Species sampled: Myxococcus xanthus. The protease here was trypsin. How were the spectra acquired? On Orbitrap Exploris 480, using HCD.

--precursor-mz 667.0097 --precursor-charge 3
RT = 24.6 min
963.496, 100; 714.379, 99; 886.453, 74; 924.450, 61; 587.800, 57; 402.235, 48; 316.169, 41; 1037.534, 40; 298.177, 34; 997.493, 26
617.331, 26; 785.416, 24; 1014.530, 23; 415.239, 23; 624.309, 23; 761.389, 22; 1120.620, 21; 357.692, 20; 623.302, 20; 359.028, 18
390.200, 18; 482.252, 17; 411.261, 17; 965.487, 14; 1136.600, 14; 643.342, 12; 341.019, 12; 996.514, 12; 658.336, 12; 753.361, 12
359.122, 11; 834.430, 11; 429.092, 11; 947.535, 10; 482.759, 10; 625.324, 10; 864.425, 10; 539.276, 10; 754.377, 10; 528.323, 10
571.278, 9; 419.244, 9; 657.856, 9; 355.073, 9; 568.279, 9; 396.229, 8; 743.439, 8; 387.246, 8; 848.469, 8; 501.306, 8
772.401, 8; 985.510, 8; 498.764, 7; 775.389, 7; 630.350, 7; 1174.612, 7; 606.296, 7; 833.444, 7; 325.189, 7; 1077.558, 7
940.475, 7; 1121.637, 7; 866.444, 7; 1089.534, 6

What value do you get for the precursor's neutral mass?
Neutral mass: 1998.007 Da; formula: (m/z − 1.00728) × 3.

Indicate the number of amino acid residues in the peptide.
18 amino acid residues.

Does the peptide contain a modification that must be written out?
No, none.

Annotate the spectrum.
[(390.200, "y3 +NEK"), (617.331, "y5 +NI"), (714.379, "y6 +P"), (357.692, "y6 2+"), (785.416, "y7 +A"), (886.453, "y8 +T"), (1014.530, "y9 +Q"), (316.169, "b3 +MAI"), (415.239, "b4 +V"), (528.323, "b5 +L"), (643.342, "b6 +D"), (772.401, "b7 +E"), (985.510, "b9 +NV"), (996.514, "y9-H2O"), (997.493, "y9-NH3"), (498.764, "y9-H2O 2+"), (754.377, "b7-H2O"), (387.246, "a4"), (325.189, "int. PNI"), (359.122, "int. DEN")]

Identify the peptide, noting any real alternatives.
MAIVLDENVQTAPNINEK, confident

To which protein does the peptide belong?
Protein translocase subunit SecD (secD, A0AAE6KTT3), residues 351 to 368.

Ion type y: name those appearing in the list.
y3, y5, y6, y7, y8 and y9.